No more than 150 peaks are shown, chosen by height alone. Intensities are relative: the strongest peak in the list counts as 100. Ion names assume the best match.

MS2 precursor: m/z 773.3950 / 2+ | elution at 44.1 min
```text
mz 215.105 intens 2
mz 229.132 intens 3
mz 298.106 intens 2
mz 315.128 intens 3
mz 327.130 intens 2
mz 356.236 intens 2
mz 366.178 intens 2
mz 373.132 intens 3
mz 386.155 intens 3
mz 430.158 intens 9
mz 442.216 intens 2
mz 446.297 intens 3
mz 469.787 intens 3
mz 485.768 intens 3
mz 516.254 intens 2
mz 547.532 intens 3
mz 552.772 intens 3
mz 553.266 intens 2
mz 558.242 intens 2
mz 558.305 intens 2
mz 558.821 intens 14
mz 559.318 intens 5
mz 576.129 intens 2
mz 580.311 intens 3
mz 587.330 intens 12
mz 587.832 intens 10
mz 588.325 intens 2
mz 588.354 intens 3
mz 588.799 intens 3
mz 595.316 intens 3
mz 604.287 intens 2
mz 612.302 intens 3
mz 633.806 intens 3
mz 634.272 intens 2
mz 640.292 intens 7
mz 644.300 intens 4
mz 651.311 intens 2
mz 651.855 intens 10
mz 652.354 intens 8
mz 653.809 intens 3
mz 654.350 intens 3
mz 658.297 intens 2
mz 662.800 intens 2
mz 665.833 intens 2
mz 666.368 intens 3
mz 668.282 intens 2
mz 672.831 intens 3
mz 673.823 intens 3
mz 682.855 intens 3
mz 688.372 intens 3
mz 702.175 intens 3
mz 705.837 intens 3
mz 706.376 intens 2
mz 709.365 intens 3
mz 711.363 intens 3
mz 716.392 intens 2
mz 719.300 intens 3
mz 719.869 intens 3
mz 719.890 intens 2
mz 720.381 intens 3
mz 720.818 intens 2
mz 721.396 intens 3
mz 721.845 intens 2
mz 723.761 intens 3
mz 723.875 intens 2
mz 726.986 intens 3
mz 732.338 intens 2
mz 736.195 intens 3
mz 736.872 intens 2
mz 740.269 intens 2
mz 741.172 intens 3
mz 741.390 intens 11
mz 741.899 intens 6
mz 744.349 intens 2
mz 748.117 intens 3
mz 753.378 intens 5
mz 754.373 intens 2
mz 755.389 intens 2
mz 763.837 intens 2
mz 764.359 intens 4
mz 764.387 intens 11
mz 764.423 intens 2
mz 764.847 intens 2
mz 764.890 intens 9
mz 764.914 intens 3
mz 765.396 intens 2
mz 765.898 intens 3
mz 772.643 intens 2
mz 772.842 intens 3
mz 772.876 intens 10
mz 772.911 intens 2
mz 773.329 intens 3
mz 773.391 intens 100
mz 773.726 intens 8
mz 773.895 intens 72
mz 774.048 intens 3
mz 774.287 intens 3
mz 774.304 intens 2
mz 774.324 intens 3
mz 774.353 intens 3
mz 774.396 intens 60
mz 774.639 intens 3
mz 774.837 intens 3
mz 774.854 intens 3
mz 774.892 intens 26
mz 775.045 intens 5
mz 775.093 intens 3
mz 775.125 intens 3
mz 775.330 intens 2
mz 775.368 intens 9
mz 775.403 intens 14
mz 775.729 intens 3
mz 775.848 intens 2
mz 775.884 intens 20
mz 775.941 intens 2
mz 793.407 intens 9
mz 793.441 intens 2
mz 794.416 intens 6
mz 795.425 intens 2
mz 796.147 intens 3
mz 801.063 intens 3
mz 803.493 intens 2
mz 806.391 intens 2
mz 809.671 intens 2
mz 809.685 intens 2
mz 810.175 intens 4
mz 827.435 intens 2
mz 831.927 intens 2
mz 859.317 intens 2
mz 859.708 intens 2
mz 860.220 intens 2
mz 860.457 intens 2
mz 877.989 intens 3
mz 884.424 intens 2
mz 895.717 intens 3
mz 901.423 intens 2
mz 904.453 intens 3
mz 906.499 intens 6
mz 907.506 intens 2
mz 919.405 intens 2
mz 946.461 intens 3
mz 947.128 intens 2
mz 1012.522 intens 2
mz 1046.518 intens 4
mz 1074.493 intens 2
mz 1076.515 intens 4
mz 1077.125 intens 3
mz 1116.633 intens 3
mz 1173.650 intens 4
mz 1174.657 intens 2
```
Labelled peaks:
y4: 446.297
y7 +M[Oxidation]AE: 793.407
y8 +L: 906.499
y10 +PI: 1116.633
y10^2: 558.821
y11 +G: 1173.650
y11^2: 587.330
y12^2 +E: 651.855
b4: 373.132
b5 +G: 430.158
b7 +PI: 640.292
b8 +L: 753.378
y5-NH3: 558.305
a7: 612.302
precursor-CH4SO^2: 741.390
precursor-H2O^2: 764.387
precursor^2: 773.391
y10^2+i: 559.318
y11^2+i: 587.832
y12^2+i: 652.354
precursor-CH4SO^2+i: 741.899
precursor-H2O^2+i: 764.890
precursor-H2O^2+2i: 765.396
precursor-H2O^2+3i: 765.898
precursor^2+i: 773.895
y7+i: 794.416
y7+2i: 795.425
y8+i: 907.506
y11+i: 1174.657
First choice: GGEEGPILM[Oxidation]AETVVK (0.90)
Modifications: oxidation on M9; Monoisotopic mass: 1544.7756 Da; Matched intensity: 44%; Cleavages seen: 6 of 14; Observed mass: 1544.775 Da

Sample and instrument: organism=Bos taurus. The enzyme used for digestion was trypsin. The instrument used was timsTOF Pro.